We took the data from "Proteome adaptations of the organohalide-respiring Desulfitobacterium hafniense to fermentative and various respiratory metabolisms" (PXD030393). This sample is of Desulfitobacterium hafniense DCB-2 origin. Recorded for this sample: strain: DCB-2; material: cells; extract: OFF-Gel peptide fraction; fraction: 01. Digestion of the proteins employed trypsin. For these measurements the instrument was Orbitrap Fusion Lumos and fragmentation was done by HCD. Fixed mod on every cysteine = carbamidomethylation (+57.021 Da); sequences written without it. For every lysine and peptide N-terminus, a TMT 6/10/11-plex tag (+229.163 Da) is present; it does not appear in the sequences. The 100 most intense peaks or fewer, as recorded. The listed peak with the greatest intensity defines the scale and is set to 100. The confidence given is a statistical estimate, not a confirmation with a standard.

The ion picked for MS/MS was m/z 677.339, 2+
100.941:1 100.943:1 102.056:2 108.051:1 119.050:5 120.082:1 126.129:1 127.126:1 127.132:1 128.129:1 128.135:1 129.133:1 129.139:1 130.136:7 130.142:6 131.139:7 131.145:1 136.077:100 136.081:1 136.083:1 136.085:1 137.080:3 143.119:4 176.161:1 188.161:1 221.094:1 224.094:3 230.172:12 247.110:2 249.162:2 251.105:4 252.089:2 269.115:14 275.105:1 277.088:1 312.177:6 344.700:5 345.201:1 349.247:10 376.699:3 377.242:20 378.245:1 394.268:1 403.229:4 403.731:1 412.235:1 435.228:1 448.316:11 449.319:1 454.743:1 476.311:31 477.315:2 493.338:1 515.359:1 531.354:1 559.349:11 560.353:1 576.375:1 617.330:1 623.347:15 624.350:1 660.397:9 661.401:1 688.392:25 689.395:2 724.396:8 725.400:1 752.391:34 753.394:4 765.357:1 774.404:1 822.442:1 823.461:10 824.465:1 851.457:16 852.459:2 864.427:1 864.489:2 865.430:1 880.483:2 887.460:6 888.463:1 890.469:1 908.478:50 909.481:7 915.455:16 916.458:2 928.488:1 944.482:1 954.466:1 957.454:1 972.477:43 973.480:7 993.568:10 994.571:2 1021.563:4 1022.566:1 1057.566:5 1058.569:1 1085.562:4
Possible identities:
1) FVM(+15.99)EYGIYS (very high)
Explained intensity: 83%
Bond coverage: 7 of 8
Protein: Uroporphyrinogen decarboxylase (URO-D) domain-containing protein (Dhaf_0721, B8FVZ9)
Location: 383-391
Protein's organism: Desulfitobacterium hafniense
Precursor neutral mass: 1352.663 Da
Residues whose order the peaks leave open: Y8-S9
Fragment matches:
mz,ion
136.077,Imm-Y
908.478,b6-CH4SO
972.477,b6
752.391,b4
476.311,b2
688.392,b4-CH4SO
377.242,b1
851.457,b5-CH4SO
915.455,b5
623.347,b3
269.115,y2
230.172,tag ion
559.349,b3-CH4SO
448.316,a2
349.247,a1
724.396,a4
909.481,b6-CH4SO isotope
130.136,reporter
973.480,b6 isotope
131.139,reporter
130.142,reporter
887.460,a5
1057.566,a7
1021.563,b7-CH4SO
251.105,y2-H2O
753.394,b4 isotope
1085.562,b7
689.395,b4-CH4SO isotope
916.458,b5 isotope
852.459,b5-CH4SO isotope
477.315,b2 isotope
102.056,Imm-E
944.482,a6
277.088,internal M(+15.99)E
129.133,reporter
129.139,reporter
131.145,reporter
128.135,reporter
624.350,b3 isotope
120.082,Imm-F
126.129,reporter
378.245,b1 isotope
128.129,reporter
127.132,reporter
1058.569,a7 isotope
725.400,a4 isotope
954.466,b6-H2O
221.094,internal YG
1022.566,b7-CH4SO isotope
560.353,b3-CH4SO isotope
888.463,a5 isotope
127.126,reporter
449.319,a2 isotope